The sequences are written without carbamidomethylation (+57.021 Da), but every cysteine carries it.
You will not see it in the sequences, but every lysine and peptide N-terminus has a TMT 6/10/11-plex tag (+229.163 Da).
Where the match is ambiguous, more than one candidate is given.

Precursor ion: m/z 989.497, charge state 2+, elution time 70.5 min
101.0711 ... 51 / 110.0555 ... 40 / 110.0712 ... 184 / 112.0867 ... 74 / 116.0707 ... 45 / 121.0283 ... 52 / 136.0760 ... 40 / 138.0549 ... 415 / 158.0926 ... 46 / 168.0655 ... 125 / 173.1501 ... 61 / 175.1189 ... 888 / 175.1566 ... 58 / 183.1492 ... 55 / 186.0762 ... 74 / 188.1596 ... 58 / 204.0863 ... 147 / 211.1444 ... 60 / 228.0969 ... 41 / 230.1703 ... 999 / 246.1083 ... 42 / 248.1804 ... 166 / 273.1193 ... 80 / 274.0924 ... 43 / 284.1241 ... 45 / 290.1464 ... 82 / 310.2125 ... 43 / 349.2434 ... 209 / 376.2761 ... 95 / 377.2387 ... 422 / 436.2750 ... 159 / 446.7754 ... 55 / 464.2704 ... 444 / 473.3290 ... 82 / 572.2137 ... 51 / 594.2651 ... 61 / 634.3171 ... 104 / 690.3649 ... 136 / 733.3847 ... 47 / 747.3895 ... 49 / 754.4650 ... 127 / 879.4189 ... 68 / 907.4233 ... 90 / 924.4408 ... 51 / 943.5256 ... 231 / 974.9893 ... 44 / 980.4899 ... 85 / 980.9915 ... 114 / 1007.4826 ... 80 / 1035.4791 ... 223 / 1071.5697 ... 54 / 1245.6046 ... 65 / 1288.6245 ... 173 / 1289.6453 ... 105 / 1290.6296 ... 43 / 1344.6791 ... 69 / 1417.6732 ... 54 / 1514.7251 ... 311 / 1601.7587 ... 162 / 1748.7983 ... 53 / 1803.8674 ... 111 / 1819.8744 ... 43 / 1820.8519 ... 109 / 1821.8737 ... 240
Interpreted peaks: 175.1189 is y1; 290.1464 is y2; 634.3171 is y6; 733.3847 is y7; 943.5256 is y9; 1071.5697 is y10; 1288.6245 is y12; 1417.6732 is y13; 1514.7251 is y14; 1601.7587 is y15; 377.2387 is b1; 464.2704 is b2; 690.3649 is b4; 747.3895 is b5; 907.4233 is b6; 1035.4791 is b7; 1245.6046 is b9; 1344.6791 is b10; 1803.8674 is b15; 158.0926 is y1-NH3; 273.1193 is y2-NH3; 349.2434 is a1; 436.2750 is a2; 879.4189 is a6; 1007.4826 is a7; 980.4899 is p-H2O++; 980.9915 is p-NH3++; 183.1492 is PL-CO internal; 211.1444 is PL internal; 228.0969 is SSA-H2O internal; 246.1083 is SSA internal; 284.1241 is PEG internal; 310.2125 is PLV internal; 572.2137 is PEGCQ internal; 101.0711 is Imm-Q; 112.0867 is Imm-R-NH3; 230.1703 is cleaved tag
Best candidate: FSPEGCQPLVSSAVDR
Certainty: very high
Next best: none
Modifications: only the fixed ones
Matched intensity: 70%
Source protein: Triggering receptor expressed on myeloid cells 2 (TREM2, A0A8C0RXV4)
Stretches of unproven order: P8-L9, S11-V14

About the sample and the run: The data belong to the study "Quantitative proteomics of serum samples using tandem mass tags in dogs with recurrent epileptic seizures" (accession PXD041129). Species of origin: Canis lupus. Experimental condition: material: serum. Proteolysis: trypsin. The instrument was Q Exactive.